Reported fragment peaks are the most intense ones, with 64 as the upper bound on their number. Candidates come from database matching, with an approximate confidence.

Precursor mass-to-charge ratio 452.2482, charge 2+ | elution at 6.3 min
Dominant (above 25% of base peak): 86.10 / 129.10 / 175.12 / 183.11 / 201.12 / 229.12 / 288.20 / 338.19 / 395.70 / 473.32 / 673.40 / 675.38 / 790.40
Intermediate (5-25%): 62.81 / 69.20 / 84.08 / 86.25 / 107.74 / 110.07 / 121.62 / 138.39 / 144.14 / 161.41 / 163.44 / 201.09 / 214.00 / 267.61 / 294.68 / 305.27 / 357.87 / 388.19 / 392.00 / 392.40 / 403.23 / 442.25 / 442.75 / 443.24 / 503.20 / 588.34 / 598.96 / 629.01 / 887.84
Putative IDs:
1. LDSGKDLR | near certain, 98%
Elemental formula: C37H66N12O14 | Mass error: -0.3 ppm | Share of listed intensity explained: 59% | Backbone bonds with an ion: 6 of 7 | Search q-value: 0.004 | Taxon: Aspergillus brasiliensis | Neutral mass: 902.482 Da | Order not fixed by the main ion series: G4-K5
Fragment assignments: 84.08 immonium K-NH3, 86.10 immonium L/I, 175.12 y1+, 201.12 a2+, 229.12 b2+, 288.20 y2+, 294.68 y5++, 338.19 y6++, 395.70 y7++, 403.23 y3+, 443.24 precursor-H2O++, 588.34 y5+, 675.38 y6+, 790.40 y7+

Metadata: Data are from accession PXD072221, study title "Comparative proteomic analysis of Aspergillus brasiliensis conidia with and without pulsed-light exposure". The material is from Aspergillus brasiliensis CBS 101740. Sample details: strain: CBS 101740; material: conidia; treatment: pulsed light; dose: 1.24 J/cm2. Proteolytic enzyme: trypsin. The mass spectrometer was Q Exactive HF.